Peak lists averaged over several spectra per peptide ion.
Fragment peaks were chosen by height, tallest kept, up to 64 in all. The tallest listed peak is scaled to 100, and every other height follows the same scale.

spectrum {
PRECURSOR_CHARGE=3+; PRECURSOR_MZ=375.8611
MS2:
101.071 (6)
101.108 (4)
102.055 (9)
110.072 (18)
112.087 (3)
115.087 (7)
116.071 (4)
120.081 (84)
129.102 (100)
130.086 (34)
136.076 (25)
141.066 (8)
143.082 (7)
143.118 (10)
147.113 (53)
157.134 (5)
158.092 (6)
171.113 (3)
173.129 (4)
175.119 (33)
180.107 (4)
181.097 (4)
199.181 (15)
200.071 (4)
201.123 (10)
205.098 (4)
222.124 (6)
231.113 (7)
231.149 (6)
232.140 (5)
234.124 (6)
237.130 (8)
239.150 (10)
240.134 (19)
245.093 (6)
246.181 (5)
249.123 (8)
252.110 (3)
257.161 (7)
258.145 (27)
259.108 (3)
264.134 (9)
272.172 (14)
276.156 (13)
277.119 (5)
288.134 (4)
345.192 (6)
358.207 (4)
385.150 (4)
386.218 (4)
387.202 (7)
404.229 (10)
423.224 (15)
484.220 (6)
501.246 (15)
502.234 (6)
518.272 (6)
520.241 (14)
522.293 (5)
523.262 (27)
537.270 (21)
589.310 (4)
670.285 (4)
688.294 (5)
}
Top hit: KQFNANFEK [near certain, 99%]
Modified residues: none
Formula: C51H76N14O15
Matched intensity: 60%
Annotation: imm Q = 101.071 | a1 = 101.108 | imm E = 102.055 | b2-H2O²⁺ = 120.081 | y1-H2O = 129.102 | y1-NH3 = 130.086 | y1 = 147.113 | b2-H2O = 239.150 | b2-NH3 = 240.134 | int. FE-CO = 249.123 | b2 = 257.161 | y2-H2O = 258.145 | int. FE-H2O = 259.108 | y2 = 276.156 | int. FE = 277.119 | b3-H2O = 386.218 | b3-NH3 = 387.202 | b3 = 404.229 | y3 = 423.224 | b4-NH3 = 501.246 | b4 = 518.272 | y4-NH3 = 520.241 | y4 = 537.270 | b5 = 589.310

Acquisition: The sample material stems from Escherichia coli. The experiment used HCD for fragmentation.